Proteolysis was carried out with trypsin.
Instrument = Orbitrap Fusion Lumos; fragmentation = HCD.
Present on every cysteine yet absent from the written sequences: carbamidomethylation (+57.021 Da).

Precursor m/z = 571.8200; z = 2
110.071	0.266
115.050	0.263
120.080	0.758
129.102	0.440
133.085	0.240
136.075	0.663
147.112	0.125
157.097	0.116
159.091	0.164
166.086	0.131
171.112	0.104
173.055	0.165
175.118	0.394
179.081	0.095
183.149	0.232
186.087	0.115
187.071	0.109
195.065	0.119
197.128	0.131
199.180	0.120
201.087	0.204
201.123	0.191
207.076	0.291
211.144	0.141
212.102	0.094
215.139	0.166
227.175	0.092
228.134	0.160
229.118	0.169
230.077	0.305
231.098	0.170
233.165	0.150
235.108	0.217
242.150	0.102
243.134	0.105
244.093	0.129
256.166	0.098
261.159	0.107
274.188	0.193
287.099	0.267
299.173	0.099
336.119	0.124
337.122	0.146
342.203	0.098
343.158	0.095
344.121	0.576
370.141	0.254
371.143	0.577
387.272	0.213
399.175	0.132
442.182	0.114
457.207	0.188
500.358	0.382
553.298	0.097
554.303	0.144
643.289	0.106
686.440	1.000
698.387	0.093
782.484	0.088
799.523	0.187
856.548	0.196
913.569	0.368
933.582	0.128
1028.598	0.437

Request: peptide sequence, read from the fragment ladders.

Taking the precursor at m/z 571.8200 with its charge of 2+, we get a neutral mass of 1141.625 Da.

y series (read from the C-terminus; start 19.018, water plus a proton):
y1 175.118: +156.100 = R
y2 274.188: +99.070 = V
y3 387.272: +113.084 = L/I
y4 500.358: +113.086 = L/I
y5 686.440: +186.082 = W
y6 799.523: +113.083 = L/I
y7 856.548: +57.025 = G
y8 913.569: +57.021 = G
y9 1028.598: +115.029 = D
The last y ion falls 114.03 short of MH+, which corresponds to maybe N, or G + G

Series: b; read from: N-terminus; start: a proton (1.007):
b? 115.050: +114.043 = maybe N, or G + G
b? 230.077: +115.027 = D
b? 287.099: +57.022 = G
b? 344.121: +57.022 = G
b? 457.207: +113.086 = L/I
b? 643.289: +186.082 = W

So far the sequence reads <114.043>DGGLWLLVR, with masses in place of the unread parts. Mass does not tell L from I, so L stands for either.

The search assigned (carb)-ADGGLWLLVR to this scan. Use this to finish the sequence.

(carb)-A accounts for the 114.043 gap (calc. 114.043).
Its calculated mass is 1141.624 Da, and the precursor gives 1141.625.

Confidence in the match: strong, 90%
Annotated peaks: b1 (115.05); imm W (159.09); y1 (175.12); int GGL (228.13); b2 (230.08); y2 (274.19); b3 (287.10); b4 (344.12); y3 (387.27); b5 (457.21); y4 (500.36); b6 (643.29); y5 (686.44); y6-NH3 (782.48); y6 (799.52); y7 (856.55); y8 (913.57); y9 (1028.60)